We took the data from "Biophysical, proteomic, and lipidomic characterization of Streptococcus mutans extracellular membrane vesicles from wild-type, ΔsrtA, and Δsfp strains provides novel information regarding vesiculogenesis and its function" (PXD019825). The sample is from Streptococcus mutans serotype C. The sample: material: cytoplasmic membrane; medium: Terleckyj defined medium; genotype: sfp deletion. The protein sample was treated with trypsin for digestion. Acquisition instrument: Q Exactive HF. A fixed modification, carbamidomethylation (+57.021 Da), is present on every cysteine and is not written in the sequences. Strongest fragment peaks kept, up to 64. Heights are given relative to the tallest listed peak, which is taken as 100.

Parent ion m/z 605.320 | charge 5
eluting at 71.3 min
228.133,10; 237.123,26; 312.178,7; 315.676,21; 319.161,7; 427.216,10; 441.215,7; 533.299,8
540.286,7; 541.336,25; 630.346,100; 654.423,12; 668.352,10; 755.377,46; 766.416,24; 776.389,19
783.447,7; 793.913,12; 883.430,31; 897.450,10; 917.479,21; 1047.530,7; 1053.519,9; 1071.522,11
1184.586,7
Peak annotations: 312.178 y2 +HR, 441.215 y3 +E, 540.286 y4 +V, 668.352 y5 +Q, 755.377 y6 +S, 883.430 y7 +Q, 541.336 b5, 654.423 b6 +L, 783.447 b7 +E, 897.450 y15-NH3²⁺, 1047.530 y18-NH3²⁺
Assignment: KVVVDLEEAQTERPTISMIQSQVEHR, very likely
Modifications: none
Cleavages seen: 9 of 25
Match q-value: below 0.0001
From protein: ATP-cone domain-containing protein (IGS65_003270, A0AAX1K463)
Residues: 46-71
Precursor neutral mass: 3021.564 Da
Likely interfering peptide: NIDRPGLMSSLPTIDGK, 3+, precursor 605.32. Ions: 228.133 b2, 319.161 y3, 630.346 y6, 766.416 b7, 1071.522 b10